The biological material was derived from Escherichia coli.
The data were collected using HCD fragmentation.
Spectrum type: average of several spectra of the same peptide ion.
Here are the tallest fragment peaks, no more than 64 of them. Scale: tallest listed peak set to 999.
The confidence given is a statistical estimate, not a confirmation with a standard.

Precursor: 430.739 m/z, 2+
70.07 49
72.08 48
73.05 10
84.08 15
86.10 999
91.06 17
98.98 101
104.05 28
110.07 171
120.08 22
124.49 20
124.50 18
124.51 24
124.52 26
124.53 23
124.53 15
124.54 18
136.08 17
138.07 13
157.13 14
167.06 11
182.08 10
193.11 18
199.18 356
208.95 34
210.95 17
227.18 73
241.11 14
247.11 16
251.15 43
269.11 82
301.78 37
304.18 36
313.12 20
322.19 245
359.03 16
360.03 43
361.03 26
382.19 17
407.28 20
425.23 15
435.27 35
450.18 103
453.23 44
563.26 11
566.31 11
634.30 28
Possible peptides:
1. LLALHMY | secure, 99%
Calculated mass: 859.4626 Da
Bonds covered: 5 of 6
Protein match: Asparagine synthetase B [glutamine-hydrolyzing] (asnB, P22106)
Location: 378-384
Species: Escherichia coli
Stretches of unproven order: none
Peak assignments: y1 (182.08) | y2 (313.12) | y3 (450.18) | y4 (563.26) | y5 (634.30) | b2 (227.18) | a2 (199.18) | HM-CO internal (241.11) | LH internal (251.15) | HM internal (269.11) | ALH internal (322.19) | LHM internal (382.19) | LALH internal (435.27) | ALHM internal (453.23) | Imm-L/I (86.10) | Imm-M (104.05) | Imm-H (110.07) | Imm-Y (136.08)